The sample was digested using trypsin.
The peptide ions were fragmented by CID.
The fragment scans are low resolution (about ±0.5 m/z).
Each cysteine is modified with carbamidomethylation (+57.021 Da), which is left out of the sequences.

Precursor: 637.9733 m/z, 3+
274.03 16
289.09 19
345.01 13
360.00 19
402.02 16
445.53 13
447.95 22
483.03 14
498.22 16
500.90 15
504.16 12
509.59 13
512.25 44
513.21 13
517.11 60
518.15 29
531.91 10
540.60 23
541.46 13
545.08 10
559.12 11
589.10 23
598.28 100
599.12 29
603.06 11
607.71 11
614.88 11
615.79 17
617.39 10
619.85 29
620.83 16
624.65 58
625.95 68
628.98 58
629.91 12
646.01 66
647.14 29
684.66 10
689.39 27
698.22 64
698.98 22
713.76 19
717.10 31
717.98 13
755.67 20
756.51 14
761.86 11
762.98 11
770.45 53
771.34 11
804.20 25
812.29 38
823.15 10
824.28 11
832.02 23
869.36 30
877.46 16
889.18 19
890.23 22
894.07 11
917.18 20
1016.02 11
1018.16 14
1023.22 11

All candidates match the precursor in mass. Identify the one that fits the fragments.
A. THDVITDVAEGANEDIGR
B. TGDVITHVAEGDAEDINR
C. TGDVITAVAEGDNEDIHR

B, that is, TGDVITHVAEGDAEDINR. Looking at matched b and y ions, we get 4 for A, 26 for B and 6 for C.

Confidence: 0.99
Annotation:
  274.03 b(3)
  289.09 y(2)
  402.02 y(3)
  509.59 y(9)^2+
  512.25 b(10)^2+
  517.11 y(4)
  540.60 b(11)^2+
  545.08 y(10)^2+
  598.28 b(12)^2+
  624.65 b(13)-18^2+
  646.01 y(5)
  647.14 y(5) 13C
  698.22 b(14)^2+
  713.76 y(13)^2+
  717.10 y(6)
  717.98 y(6) 13C
  755.67 b(15)^2+
  770.45 y(14)^2+
  812.29 b(16)^2+
  823.15 b(8)
  832.02 y(7)
  869.36 b(17)^2+
  877.46 y(16)^2+
  889.18 y(8)
  1018.16 y(9)
  1023.22 b(10)